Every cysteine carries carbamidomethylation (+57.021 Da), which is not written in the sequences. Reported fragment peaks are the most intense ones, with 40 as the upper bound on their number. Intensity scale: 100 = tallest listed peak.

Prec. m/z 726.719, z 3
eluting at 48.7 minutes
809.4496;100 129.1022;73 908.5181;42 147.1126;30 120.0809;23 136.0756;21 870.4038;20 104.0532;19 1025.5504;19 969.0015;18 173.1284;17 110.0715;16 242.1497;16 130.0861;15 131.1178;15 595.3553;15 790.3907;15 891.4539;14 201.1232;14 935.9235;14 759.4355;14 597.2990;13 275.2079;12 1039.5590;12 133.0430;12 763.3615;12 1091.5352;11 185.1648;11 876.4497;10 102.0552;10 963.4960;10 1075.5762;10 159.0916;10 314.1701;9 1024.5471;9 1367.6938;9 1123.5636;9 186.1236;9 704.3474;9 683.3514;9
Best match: LQGKEVGVYEALKDDSWLK
Posterior probability: 90%
Not ruled out: none
Molecular formula: C99H156N24O31 | Monoisotopic mass: 2177.1368 Da | Explained intensity: 35% | Backbone bonds with an ion: 7 of 18 | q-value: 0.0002 | Neutral mass: 2177.135 Da | Stretches of unproven order: L1-Q2, G3-K4, E5-V8, Y9-E10, A11-L12, D14-L18
Matched peaks:
y1-18 129.1022
y1 147.1126
Imm-Y 136.0756
y17^2+ 969.0015
b2 242.1497
y1-17 130.0861
y7 891.4539
y6 763.3615
y15^2+ 876.4497
Imm-E 102.0552
y9 1075.5762
Imm-W 159.0916
int(EAL) 314.1701
y11 1367.6938

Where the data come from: Sample organism: Homo sapiens. Sample conditions: material: right atrium biopsy; clinical group: mitral valve regurgitation; fraction: 9. The proteins had been digested by trypsin. Instrument: Q Exactive (fragmentation by HCD).